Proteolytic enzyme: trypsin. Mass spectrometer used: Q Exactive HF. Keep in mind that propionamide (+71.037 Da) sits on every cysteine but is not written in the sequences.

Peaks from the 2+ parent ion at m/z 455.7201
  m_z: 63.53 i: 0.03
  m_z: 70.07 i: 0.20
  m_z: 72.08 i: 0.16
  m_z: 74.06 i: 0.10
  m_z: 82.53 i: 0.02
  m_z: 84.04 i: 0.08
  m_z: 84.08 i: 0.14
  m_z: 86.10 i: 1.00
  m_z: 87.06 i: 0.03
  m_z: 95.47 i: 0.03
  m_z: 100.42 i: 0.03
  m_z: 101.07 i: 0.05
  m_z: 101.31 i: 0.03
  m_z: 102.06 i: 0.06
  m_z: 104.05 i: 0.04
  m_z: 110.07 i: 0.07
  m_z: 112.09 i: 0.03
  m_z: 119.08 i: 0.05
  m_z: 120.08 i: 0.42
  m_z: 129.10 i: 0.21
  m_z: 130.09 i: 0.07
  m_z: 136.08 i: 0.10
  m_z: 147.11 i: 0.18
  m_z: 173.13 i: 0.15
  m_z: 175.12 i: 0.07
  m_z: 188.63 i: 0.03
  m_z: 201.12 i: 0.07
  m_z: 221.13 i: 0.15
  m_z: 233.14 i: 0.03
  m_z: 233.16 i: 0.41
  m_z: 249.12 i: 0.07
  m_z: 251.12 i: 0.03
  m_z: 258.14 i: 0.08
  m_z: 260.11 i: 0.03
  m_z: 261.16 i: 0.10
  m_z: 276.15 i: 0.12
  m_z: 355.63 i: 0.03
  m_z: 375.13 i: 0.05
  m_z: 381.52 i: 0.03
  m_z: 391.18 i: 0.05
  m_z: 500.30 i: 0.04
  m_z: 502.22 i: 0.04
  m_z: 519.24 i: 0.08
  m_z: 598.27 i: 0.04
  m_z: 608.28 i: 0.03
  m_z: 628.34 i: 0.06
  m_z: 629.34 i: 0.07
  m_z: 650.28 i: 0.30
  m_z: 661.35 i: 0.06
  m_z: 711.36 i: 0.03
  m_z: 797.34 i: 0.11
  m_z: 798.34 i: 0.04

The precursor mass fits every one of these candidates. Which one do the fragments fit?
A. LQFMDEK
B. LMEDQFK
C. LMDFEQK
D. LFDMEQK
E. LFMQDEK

E: LFMQDEK. Matched ions (b and y): 4 for A, 2 for B, 2 for C, 4 for D and 7 for E.

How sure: confident
Fragment matches: [(86.10, "Imm-L/I"), (120.08, "Imm-F"), (233.16, "a_2"), (650.28, "y_5"), (129.10, "y_1-H2O"), (147.11, "y_1"), (84.08, "Imm-K-NH3"), (276.15, "y_2"), (797.34, "y_6"), (261.16, "b_2"), (258.14, "y_2-H2O"), (84.04, "Imm-E-H2O"), (519.24, "y_4"), (130.09, "y_1-NH3"), (102.06, "Imm-E"), (391.18, "y_3"), (375.13, "internal MQD"), (101.07, "Imm-Q"), (104.05, "Imm-M"), (260.11, "internal MQ")]